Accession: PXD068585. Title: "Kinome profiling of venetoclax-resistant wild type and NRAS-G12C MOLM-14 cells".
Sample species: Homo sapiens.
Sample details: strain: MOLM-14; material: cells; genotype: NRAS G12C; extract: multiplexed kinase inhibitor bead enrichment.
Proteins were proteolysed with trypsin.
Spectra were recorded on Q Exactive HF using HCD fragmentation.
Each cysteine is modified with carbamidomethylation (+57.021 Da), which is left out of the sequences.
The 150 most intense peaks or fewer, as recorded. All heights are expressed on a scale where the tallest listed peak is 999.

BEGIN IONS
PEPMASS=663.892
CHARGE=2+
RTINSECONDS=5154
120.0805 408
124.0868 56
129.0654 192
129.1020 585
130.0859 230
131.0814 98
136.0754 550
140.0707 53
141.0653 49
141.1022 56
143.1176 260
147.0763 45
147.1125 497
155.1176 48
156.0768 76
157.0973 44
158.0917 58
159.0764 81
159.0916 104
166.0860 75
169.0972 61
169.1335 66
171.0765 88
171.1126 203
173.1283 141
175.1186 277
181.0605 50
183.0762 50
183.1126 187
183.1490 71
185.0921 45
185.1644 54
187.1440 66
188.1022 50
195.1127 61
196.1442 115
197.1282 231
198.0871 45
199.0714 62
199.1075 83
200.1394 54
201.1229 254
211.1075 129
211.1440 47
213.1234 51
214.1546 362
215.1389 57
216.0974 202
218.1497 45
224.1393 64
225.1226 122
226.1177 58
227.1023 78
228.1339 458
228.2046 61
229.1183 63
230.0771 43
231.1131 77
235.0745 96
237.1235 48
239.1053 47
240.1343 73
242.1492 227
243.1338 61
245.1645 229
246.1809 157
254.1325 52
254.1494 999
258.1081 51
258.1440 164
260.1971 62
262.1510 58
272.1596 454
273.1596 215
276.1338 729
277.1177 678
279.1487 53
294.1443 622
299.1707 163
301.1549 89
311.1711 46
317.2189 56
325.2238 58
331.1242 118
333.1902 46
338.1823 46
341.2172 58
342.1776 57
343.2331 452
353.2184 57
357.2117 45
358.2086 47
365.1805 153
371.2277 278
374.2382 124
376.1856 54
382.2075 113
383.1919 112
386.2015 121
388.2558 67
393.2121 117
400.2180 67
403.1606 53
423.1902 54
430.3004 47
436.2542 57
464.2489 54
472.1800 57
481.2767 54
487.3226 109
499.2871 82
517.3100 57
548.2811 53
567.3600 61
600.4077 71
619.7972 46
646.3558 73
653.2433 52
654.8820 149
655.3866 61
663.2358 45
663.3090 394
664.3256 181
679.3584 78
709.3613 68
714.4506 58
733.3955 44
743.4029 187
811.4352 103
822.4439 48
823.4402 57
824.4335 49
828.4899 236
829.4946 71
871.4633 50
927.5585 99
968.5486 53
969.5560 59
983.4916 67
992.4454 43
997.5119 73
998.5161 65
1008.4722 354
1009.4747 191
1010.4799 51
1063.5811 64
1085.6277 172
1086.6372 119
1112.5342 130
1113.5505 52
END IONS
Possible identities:
1. QLGTVNNIIQVK: very high, 99%
PTMs: none | Theoretical neutral mass: 1325.7667 Da | Share of listed intensity explained: 32% | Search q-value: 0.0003 | Protein's organism: Homo sapiens | Neutral mass: 1325.769 Da | Specificity: one end was not made by the enzyme | Order not shown by the fragments: Q1-L2
Annotation: 254.15 = int LGT-H2O; 129.10 = y1-H2O; 147.11 = y1; 272.16 = int LGT; 214.15 = a2; 371.23 = int LGTV; 828.49 = y7; 130.09 = y1-NH3; 242.15 = b2; 1085.63 = y10; 258.14 = int GTV; 299.17 = b3; 246.18 = y2; 654.88 = precursor-H2O++; 374.24 = y3; 225.12 = b2-NH3; 1086.64 = y10 isotope; 382.21 = b4-H2O; 383.19 = b4-NH3; 487.32 = y4; 927.56 = y8; 499.29 = b5; 240.13 = int GTV-H2O; 600.41 = y5; 829.49 = y7 isotope; 709.36 = b7-H2O; 400.22 = b4; 1063.58 = b10-H2O; 224.14 = b2-H2O; 655.39 = precursor-H2O++ isotope; 714.45 = y6; 341.22 = int NII; 342.18 = int NNI; 481.28 = b5-H2O; 822.44 = b8-H2O; 357.21 = y3-NH3